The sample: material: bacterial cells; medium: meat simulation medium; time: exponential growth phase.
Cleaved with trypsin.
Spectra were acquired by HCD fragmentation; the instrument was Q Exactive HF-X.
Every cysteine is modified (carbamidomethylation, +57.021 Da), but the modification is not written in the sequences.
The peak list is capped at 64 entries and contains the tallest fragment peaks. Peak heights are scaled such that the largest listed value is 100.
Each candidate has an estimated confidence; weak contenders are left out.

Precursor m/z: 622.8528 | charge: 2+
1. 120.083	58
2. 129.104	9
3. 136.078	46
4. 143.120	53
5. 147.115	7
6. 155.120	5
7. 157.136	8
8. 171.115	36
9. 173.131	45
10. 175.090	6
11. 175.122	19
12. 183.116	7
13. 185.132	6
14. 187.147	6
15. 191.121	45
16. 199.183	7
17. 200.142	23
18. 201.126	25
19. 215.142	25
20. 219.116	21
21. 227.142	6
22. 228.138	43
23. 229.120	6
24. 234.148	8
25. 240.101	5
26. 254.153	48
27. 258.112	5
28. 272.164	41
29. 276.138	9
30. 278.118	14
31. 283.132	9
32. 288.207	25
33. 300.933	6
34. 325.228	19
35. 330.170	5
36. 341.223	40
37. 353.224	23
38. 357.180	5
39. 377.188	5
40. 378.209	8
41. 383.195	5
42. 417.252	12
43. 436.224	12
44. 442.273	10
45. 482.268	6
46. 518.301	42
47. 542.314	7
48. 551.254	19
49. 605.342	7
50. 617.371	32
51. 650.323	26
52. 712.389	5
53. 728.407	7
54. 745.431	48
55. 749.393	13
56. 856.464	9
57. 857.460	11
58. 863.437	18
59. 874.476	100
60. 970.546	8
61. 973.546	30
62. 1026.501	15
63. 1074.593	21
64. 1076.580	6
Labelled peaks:
143.120: a2
171.115: b2
173.131: internal TV-28
175.122: y1
183.116: internal TV-18
187.147: internal LT-28
200.142: internal QV-28
201.126: internal TV
215.142: internal LT
228.138: internal QV
229.120: internal VE
240.101: internal EQ-18
254.153: b3-18
258.112: internal EQ
272.164: b3
288.207: y2
330.170: internal TVE
353.224: b4-18
357.180: internal VEQ
417.252: y3
482.268: b5-18
518.301: y4
617.371: y5
728.407: y6-17
745.431: y6
856.464: y7-18
874.476: y7
973.546: y8
1074.593: y9
Rank 1: GLTVEQVTELR [0.99]
PTMs: none; Formula: C53H93N15O19; Calculated monoisotopic mass: 1243.6772 Da; Error: +11.1 ppm; Intensity explained: 60%; Bonds covered: 9 of 10; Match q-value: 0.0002; Protein match: Large ribosomal subunit protein uL10 (rplJ, A0A1D2L463); Protein's organism: Brochothrix thermosphacta; Observed mass: 1243.691 Da; Order not fixed by the main ion series: G1-L2